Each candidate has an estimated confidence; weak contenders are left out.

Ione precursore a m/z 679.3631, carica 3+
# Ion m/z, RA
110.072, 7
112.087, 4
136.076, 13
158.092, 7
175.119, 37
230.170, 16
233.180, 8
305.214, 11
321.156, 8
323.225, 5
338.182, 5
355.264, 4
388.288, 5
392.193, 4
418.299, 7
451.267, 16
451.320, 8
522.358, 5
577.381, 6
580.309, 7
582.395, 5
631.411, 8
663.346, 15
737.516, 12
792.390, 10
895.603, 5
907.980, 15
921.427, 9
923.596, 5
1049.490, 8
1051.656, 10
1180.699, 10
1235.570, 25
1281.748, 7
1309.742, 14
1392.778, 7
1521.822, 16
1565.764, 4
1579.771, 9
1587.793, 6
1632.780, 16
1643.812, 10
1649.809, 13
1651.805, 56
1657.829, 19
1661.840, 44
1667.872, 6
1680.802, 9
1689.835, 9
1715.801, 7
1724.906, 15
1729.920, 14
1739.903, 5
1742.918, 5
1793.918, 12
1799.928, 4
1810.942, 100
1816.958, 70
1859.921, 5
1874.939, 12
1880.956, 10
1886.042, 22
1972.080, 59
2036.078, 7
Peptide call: [TMTpro]-K[TMTpro]WQEEM[Oxidation]ELYR 99%
Modified residues: a TMTpro tag on the N-terminus, a TMTpro tag on K1 and oxidation on M6
Formula: C79[13C]14H144N18[15N]4O26S
Calculated monoisotopic mass: 2035.0694 Da
Bond coverage: 9 of 9
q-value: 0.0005
Protein match: Apolipoprotein A-I (APOA1, P02647)
Species: Homo sapiens
Neutral mass: 2035.067 Da
Stretches of unproven order: none
Fragment matches: 112.09 -> R-NH3 immonium, 136.08 -> Y immonium, 158.09 -> y(1)-NH3, 175.12 -> y(1), 305.21 -> tag ion, 321.16 -> y(2)-NH3, 338.18 -> y(2), 451.27 -> y(3), 580.31 -> y(4), 663.35 -> y(5)-CH4SO, 737.52 -> b(1), 792.39 -> y(6)-CH4SO, 895.60 -> a(2), 921.43 -> y(7)-CH4SO, 923.60 -> b(2), 1049.49 -> y(8)-CH4SO, 1051.66 -> b(3), 1180.70 -> b(4), 1235.57 -> y(9)-CH4SO, 1281.75 -> a(5), 1309.74 -> b(5), 1392.78 -> b(6)-CH4SO, 1521.82 -> b(7)-CH4SO, 2036.08 -> parent

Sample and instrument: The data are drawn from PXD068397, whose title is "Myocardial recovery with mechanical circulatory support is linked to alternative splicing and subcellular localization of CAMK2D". Sample source (organism): Homo sapiens. Enzymatic digestion was performed using trypsin. Acquisition instrument: Q Exactive HF-X. Processing: isotope clusters collapsed and converted to charge 1; other peaks left as measured.